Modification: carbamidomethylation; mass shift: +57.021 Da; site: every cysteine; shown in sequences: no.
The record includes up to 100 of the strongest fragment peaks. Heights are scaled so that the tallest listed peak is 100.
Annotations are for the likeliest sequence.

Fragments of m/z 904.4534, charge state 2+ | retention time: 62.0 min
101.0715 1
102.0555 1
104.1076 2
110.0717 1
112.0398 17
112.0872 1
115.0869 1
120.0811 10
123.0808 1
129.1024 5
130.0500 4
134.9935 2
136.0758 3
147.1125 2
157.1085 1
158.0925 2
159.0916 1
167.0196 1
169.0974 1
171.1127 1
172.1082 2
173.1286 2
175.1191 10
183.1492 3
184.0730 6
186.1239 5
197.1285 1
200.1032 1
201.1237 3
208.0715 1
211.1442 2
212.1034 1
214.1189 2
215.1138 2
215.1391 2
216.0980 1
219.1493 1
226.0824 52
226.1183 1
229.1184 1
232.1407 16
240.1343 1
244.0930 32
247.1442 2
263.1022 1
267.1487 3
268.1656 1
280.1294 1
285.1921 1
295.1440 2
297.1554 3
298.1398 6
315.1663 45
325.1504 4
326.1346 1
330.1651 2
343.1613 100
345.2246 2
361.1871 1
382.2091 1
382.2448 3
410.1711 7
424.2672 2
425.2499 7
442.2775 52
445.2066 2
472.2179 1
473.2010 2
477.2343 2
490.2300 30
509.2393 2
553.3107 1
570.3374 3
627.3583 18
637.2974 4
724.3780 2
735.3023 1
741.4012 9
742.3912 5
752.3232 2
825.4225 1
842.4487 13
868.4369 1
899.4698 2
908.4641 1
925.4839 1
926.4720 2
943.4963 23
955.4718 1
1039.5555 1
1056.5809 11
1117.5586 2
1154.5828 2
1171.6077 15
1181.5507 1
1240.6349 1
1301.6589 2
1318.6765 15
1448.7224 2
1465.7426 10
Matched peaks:
101.07 imm(Q)
102.06 a1
112.09 imm(R-NH3)
120.08 imm(F)
130.05 b1
157.11 y1-H2O
158.09 y1-NH3
171.11 int(LG)
175.12 y1
183.15 int(PL-CO)
186.12 int(NV-CO)
197.13 int(IT-H2O)
201.12 int(DI-CO)
211.14 int(PL)
214.12 int(NV)
215.11 y2-NH3
215.14 int(IT)
216.10 a2
219.15 int(VF-CO)
226.08 b2-H2O
226.12 int(QP)
229.12 int(DI)
232.14 y2
244.09 b2
247.14 int(VF)
263.10 int(FD)
267.15 int(FF-CO)
268.17 int(PLG)
295.14 int(FF)
315.17 a3
325.15 b3-H2O
326.13 b3-NH3
330.17 int(DIT)
343.16 b3
345.22 y3
361.19 int(NVF)
410.17 int(FFD)
424.27 y4-H2O
425.25 y4-NH3
442.28 y4
472.22 b4-H2O
473.20 b4-NH3
477.23 int(FDIT)
490.23 b4
509.24 int(VFFD)
553.31 y5-NH3
570.34 y5
627.36 y6
637.30 b5
724.38 y7-NH3
735.30 b6-NH3
741.40 y7
752.32 b6
825.42 y8-NH3
842.45 y8
925.48 y9-H2O
926.47 y9-NH3
943.50 y9
1039.56 y10-NH3
1056.58 y10
1154.58 y11-NH3
1171.61 y11
1181.55 b10
1301.66 y12-NH3
1318.68 y12
1448.72 y13-NH3
1465.74 y13
Best match: (ac)-SNVFFDITTNGQPLGR, probability 0.99
Molecular formula: C80H122N22O26
Bonds covered: 15 of 15
Precursor neutral mass: 1806.892 Da
Residues the ladder does not order: none

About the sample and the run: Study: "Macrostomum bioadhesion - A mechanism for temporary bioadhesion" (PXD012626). Sampled organism(s): Macrostomum lignano. Cleavage enzyme: trypsin. Recorded with HCD fragmentation (instrument: Q Exactive).